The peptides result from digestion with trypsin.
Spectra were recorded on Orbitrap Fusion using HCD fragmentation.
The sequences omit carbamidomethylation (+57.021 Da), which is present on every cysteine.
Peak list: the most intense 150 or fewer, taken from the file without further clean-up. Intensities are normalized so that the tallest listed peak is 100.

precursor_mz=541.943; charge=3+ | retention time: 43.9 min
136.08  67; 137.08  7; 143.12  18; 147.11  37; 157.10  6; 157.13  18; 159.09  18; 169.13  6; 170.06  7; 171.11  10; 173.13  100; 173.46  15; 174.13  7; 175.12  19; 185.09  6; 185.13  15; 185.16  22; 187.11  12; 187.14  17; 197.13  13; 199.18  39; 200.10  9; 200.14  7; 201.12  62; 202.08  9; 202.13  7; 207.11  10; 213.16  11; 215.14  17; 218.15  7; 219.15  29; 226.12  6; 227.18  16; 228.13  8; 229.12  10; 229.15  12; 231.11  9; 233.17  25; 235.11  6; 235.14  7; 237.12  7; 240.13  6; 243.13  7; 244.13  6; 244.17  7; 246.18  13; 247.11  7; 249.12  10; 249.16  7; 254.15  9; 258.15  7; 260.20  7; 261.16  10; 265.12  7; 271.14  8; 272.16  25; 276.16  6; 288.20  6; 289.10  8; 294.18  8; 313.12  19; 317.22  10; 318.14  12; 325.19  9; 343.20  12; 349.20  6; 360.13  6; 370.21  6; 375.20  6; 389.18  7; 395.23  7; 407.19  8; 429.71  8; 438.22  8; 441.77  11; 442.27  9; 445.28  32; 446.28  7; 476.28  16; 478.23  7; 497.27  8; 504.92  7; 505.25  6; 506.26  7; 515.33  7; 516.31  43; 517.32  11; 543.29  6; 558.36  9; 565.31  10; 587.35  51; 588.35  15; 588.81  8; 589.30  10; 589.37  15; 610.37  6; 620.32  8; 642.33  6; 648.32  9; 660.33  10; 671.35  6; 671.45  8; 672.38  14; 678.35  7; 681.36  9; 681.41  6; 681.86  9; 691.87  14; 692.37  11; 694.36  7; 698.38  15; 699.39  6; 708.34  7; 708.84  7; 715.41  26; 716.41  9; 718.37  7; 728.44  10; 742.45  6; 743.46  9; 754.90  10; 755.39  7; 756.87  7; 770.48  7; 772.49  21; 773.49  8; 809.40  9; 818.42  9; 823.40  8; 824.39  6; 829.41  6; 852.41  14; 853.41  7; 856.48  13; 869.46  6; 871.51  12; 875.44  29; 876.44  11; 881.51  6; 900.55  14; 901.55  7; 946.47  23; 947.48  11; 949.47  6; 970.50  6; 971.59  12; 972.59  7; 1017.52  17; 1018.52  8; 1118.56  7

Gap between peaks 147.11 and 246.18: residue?
With a residue mass of 99.07, valine (V) matches the gap of 99.07.

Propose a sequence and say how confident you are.
SLAAYTAACQAAGAAVK
Reliability: 99%

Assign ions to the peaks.
136.08 is imm. Y, 137.08 is imm. Y M+1, 143.12 is internal AV-CO, 147.11 is y1, 157.13 is internal LA-CO, 171.11 is internal AV, 173.13 is a2, 174.13 is a2 M+1, 185.13 is internal LA, 200.10 is internal QA, 201.12 is b2, 202.13 is b2 M+1, 207.11 is internal AY-CO, 226.12 is internal TAA-H2O, 229.15 is y2-NH3, 235.11 is internal AY, 237.12 is internal YT-CO, 244.13 is internal TAA, 244.17 is a3, 246.18 is y2, 247.11 is internal YT-H2O, 254.15 is b3-H2O, 265.12 is internal YT, 271.14 is internal QAA, 272.16 is b3, 289.10 is internal CQ, 294.18 is y7^2+, 317.22 is y3, 325.19 is b4-H2O, 343.20 is b4, 360.13 is internal ACQ, 407.19 is internal AAYT, 429.71 is y9-NH3^2+, 438.22 is y9^2+, 445.28 is y5, 446.28 is y5 M+1, 506.26 is b5, 516.31 is y6, 517.32 is y6 M+1, 587.35 is y7, 588.35 is y7 M+1, 589.30 is b6-H2O, 660.33 is b7-H2O, 678.35 is b7, 698.38 is y8-NH3, 699.39 is y8-NH3 M+1, 715.41 is y8, 716.41 is y8 M+1, 875.44 is y9, 876.44 is y9 M+1, 946.47 is y10, 947.48 is y10 M+1, 1017.52 is y11, 1018.52 is y11 M+1, 1118.56 is y12

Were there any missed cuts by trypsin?
Zero.

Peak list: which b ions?
b2, b3, b4, b5 and b7.

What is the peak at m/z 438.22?
Assignment for m/z 438.22: y9^2+, i.e. the last 9 residues (CQAAGAAVK), charge 2+.

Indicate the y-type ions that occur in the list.
y1, y2, y3, y5, y6, y7, y8, y9, y10, y11 and y12.